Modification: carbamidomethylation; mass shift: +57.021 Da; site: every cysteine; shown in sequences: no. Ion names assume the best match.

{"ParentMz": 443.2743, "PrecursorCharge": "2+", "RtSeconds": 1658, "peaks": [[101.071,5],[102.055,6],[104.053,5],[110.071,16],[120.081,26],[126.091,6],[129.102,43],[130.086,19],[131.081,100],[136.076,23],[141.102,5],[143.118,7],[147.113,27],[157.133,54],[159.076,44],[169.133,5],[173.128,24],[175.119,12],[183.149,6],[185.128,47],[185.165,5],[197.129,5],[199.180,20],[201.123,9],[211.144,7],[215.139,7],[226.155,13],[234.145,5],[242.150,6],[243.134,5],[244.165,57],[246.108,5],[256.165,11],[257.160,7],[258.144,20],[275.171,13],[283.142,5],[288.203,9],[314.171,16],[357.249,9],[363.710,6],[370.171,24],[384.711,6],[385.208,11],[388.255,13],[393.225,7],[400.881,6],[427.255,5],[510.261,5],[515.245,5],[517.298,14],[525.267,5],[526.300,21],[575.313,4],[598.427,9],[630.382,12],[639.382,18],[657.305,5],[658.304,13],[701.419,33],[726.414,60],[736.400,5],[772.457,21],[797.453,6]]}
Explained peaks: immonium Q at 101.071 | immonium E at 102.055 | y1-H2O at 129.102 | y1-NH3 at 130.086 | y1 at 147.113 | a2 at 157.133 | b2 at 185.128 | b3 at 256.165 | y2-H2O at 257.160 | y2-NH3 at 258.144 | y2 at 275.171 | internal-AIE at 314.171 | internal-AAIE at 385.208 | y3 at 388.255 | internal-AIEI at 427.255 | y4 at 517.298 | y5 at 630.382 | y6 at 701.419 | y7 at 772.457
Matches:
- LAAIEIQK: confident
Elemental formula: C40H72N10O12; Share of listed intensity explained: 37%; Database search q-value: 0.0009; Species: Homo sapiens; Measured neutral mass: 884.534 Da; Specificity: one end was not made by the enzyme; Order taken from the database: none

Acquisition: Organisms in this study: Homo sapiens and Mycobacterium tuberculosis H37Rv. Experimental condition: material: exhaled breath condensate; extract: total protein, trypsin digest. Proteins were subjected to digestion with trypsin. Instrument: Q Exactive HF-X.